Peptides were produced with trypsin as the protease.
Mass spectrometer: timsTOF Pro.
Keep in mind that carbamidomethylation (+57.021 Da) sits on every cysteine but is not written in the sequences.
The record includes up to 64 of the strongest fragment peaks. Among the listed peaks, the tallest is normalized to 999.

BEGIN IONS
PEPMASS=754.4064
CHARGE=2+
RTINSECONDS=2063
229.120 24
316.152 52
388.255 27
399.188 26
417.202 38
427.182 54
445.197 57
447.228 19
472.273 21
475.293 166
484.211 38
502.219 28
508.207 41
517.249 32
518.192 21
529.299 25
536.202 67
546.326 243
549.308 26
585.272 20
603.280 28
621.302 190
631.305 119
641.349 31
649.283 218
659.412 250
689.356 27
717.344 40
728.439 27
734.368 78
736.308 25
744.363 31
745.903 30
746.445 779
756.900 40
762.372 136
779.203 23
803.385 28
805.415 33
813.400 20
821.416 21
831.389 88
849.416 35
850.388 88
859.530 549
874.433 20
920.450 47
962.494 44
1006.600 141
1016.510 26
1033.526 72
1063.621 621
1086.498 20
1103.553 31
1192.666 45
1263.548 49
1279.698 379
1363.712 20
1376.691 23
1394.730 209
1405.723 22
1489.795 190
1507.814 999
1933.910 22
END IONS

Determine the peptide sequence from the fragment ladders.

The precursor m/z of 754.4064 at charge 2+ translates to a neutral mass of 1506.798 Da.

y-ion ladder, read starting at the C-terminus, from H2O plus a proton (19.018):
y(n) 388.255: +369.237 = a gap of unknown composition
y(n) 475.293: +87.038 = S
y(n) 546.326: +71.033 = A
y(n) 659.412: +113.086 = L/I
y(n) 746.445: +87.033 = S
y(n) 859.530: +113.085 = L/I
y(n) 1006.600: +147.070 = F
y(n) 1063.621: +57.021 = G
y(n) 1192.666: +129.045 = E
y(n) 1279.698: +87.032 = S
y(n) 1394.730: +115.032 = D
Spacing between the final y ion and MH+: 113.08 = L/I

Starting from a proton (1.007), the b series reads from the N-terminus:
b2 229.120: +228.113 = a mass that would fit D + L/I, or E + V, or M + P
b3 316.152: +87.032 = S
b4 445.197: +129.045 = E
b5 502.219: +57.022 = G
b6 649.283: +147.064 = F
b7 762.372: +113.089 = L/I
b9 962.494: +200.122 = a mass that would fit L/I + S, or T + V
b10 1033.526: +71.032 = A

Putting the steps together: LDSEGFLSLAS[369.237 Da]. This is not a full sequence. L stands for leucine or isoleucine, which have the same mass.

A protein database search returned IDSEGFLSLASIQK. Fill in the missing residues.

369.237 = IQK (calculated 369.238)
Whole peptide: calculated 1506.793 Da, measured 1506.798.

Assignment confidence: 0.99
Ion assignments: b2+ 229.120, b3+ 316.152, y3+ 388.255, a4+ 417.202, b4-H2O+ 427.182, b4+ 445.197, internal-EGFL 447.228, y4+ 475.293, b5-H2O+ 484.211, b5+ 502.219, y5-NH3+ 529.299, y5+ 546.326, b6+ 649.283, y6+ 659.412, y13-NH3++ 689.356, y7-H2O+ 728.439, b7-H2O+ 744.363, parent-NH3++ 745.903, y7+ 746.445, b7+ 762.372, b8-H2O+ 831.389, y8+ 859.530, b9+ 962.494, y9+ 1006.600, b10+ 1033.526, y10+ 1063.621, y11+ 1192.666, y12+ 1279.698, y13+ 1394.730, parent+ 1507.814